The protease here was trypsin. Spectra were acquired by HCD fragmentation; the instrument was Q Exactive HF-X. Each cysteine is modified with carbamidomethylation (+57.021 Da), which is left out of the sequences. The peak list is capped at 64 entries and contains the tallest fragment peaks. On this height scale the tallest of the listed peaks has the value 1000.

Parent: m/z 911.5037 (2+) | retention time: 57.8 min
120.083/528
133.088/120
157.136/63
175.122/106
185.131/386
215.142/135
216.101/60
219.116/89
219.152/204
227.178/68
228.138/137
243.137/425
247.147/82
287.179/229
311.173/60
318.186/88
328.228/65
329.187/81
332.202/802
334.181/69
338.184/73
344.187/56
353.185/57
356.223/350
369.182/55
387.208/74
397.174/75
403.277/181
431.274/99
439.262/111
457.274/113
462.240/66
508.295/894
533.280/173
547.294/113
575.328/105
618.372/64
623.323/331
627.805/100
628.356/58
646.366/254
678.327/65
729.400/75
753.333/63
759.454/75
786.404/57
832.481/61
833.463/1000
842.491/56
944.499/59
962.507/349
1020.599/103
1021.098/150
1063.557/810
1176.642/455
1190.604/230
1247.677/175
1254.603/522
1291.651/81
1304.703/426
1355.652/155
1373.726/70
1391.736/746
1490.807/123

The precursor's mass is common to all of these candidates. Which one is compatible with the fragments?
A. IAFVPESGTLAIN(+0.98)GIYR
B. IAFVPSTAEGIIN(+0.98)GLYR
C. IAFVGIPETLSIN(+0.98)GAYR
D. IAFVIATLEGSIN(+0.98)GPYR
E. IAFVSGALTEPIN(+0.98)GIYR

E

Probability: 99%
Annotated peaks:
y7 833.463
y4 508.295
y9 1063.557
b3 332.202
y13 1391.736
imm. F 120.083
y10 1176.642
y12 1304.703
b2 185.131
y8 962.507
y5 623.323
b7 646.366
internal FV-CO 219.152
a4 403.277
y11 1247.677
internal LT 215.142
y14 1490.807
y1 175.122
b6 575.328
b4 431.274
internal AF 219.116
internal AFV 318.186
internal FV 247.147
internal SGAL 329.187
b8 759.454
y2 338.184
y13-H2O 1373.726
internal FVS 334.181
a7 618.372
a2 157.136
internal SGA 216.101
y8-H2O 944.499
b7-H2O 628.356
b9-H2O 842.491
internal LTE 344.187